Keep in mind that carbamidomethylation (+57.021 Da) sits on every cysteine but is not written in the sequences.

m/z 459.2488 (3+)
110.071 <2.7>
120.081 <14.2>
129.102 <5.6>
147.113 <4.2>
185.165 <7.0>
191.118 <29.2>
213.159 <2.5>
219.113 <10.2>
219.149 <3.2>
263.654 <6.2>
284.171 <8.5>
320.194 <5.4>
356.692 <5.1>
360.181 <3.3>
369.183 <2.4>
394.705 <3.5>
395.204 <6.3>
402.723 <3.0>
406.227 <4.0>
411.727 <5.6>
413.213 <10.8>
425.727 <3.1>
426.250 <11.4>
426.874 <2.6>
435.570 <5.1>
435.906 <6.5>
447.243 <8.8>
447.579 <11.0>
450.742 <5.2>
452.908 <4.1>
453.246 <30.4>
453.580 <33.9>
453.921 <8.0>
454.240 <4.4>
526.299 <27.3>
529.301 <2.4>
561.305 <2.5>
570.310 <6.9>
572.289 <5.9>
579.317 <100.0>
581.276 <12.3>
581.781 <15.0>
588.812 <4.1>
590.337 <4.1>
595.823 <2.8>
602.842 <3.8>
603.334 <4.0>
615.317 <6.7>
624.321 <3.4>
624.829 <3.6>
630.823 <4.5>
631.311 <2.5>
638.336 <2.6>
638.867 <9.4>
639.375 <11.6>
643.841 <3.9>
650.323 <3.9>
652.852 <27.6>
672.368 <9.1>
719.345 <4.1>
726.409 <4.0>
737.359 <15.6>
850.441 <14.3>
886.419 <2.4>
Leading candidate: AFTRSSSLIEHK
Assignment confidence: 0.99
Mods: none; Elemental formula: C60H98N18O19; Monoisotopic mass: 1374.7256 Da; Mass error: -0.7 ppm; Intensity explained: 70%
Annotation:
110.071 <2.7> <imm. H>
120.081 <14.2> <imm. F>
129.102 <5.6> <y1-H2O>
147.113 <4.2> <y1>
185.165 <7.0> <?>
191.118 <29.2> <a2>
213.159 <2.5> <?>
219.113 <10.2> <b2>
219.149 <3.2> <?>
263.654 <6.2> <y4++>
284.171 <8.5> <y2>
320.194 <5.4> <y5++>
356.692 <5.1> <?>
360.181 <3.3> <b7-H2O++>
369.183 <2.4> <b7++>
394.705 <3.5> <?>
395.204 <6.3> <y3-H2O>
402.723 <3.0> <?>
406.227 <4.0> <?>
411.727 <5.6> <?>
413.213 <10.8> <y3>
425.727 <3.1> <b8++>
426.250 <11.4> <?>
426.874 <2.6> <?>
435.570 <5.1> <y11+++>
435.906 <6.5> <y11+++ iso1>
447.243 <8.8> <?>
447.579 <11.0> <?>
450.742 <5.2> <y8++>
452.908 <4.1> <?>
453.246 <30.4> <parent-H2O+++>
453.580 <33.9> <parent-NH3+++>
453.921 <8.0> <?>
454.240 <4.4> <?>
526.299 <27.3> <y4>
529.301 <2.4> <?>
561.305 <2.5> <?>
570.310 <6.9> <y10-H2O++>
572.289 <5.9> <?>
579.317 <100.0> <y10++>
581.276 <12.3> <?>
581.781 <15.0> <?>
588.812 <4.1> <?>
590.337 <4.1> <?>
595.823 <2.8> <?>
602.842 <3.8> <?>
603.334 <4.0> <?>
615.317 <6.7> <b11++>
624.321 <3.4> <?>
624.829 <3.6> <?>
630.823 <4.5> <?>
631.311 <2.5> <?>
638.336 <2.6> <?>
638.867 <9.4> <?>
639.375 <11.6> <y5>
643.841 <3.9> <y11-H2O++>
650.323 <3.9> <b6>
652.852 <27.6> <y11++>
672.368 <9.1> <?>
719.345 <4.1> <b7-H2O>
726.409 <4.0> <y6>
737.359 <15.6> <b7>
850.441 <14.3> <b8>
886.419 <2.4> <?>

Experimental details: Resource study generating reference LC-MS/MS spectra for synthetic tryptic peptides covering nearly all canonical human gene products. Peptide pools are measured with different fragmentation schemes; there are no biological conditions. Conditions of this sample: run type: standard. The spectra were recorded with HCD fragmentation. The peptides are synthetic standards.